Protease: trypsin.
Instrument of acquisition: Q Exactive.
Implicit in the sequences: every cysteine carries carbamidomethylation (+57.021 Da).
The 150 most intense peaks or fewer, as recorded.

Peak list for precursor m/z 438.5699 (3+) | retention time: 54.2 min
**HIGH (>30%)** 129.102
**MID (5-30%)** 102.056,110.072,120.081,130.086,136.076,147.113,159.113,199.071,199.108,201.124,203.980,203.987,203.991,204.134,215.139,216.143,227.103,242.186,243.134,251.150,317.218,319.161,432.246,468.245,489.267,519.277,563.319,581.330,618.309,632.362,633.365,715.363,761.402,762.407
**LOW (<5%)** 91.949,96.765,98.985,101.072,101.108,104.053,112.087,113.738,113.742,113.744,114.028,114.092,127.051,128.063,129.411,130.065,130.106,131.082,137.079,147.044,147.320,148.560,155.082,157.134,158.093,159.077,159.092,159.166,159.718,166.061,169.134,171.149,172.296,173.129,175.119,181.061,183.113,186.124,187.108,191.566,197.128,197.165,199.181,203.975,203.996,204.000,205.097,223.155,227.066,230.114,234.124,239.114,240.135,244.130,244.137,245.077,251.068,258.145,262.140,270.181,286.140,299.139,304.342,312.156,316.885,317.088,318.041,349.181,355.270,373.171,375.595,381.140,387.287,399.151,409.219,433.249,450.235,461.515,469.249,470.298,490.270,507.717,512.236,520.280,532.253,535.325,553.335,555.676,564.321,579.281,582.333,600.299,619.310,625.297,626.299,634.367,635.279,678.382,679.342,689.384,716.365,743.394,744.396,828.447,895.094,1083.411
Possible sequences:
1) EDLKIPEGDLGK, 99%
Mods: none
Elemental formula: C57H96N14O21
Precursor mass error: +0.3 ppm
Explained intensity: 47%
Bonds covered: 9 of 11
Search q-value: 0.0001
Measured neutral mass: 1312.688 Da
Residues whose order the peaks leave open: E1-D2, L3-K4
Identified fragments: 101.11 immonium K, 102.06 a1+, 129.10 y1-H2O+, 130.09 y1-NH3+, 147.11 y1+, 159.11 y3++, 186.12 y2-H2O+, 187.11 y2-NH3+, 204.13 y2+, 227.07 b2-H2O+, 245.08 b2+, 286.14 int. GDL, 317.22 y3+, 349.18 y7-H2O++, 355.27 int. LKI, 399.15 int. PEGD, 432.25 y4+, 433.25 y4+ isotope, 468.25 b4-H2O+, 469.25 b4-H2O+ isotope, 470.30 int. DLKI, 489.27 y5+, 490.27 y5+ isotope, 512.24 int. PEGDL, 581.33 b5-H2O+, 582.33 b5-H2O+ isotope, 600.30 y6-H2O+, 618.31 y6+, 619.31 y6+ isotope, 678.38 b6-H2O+, 715.36 y7+, 716.37 y7+ isotope, 828.45 y8+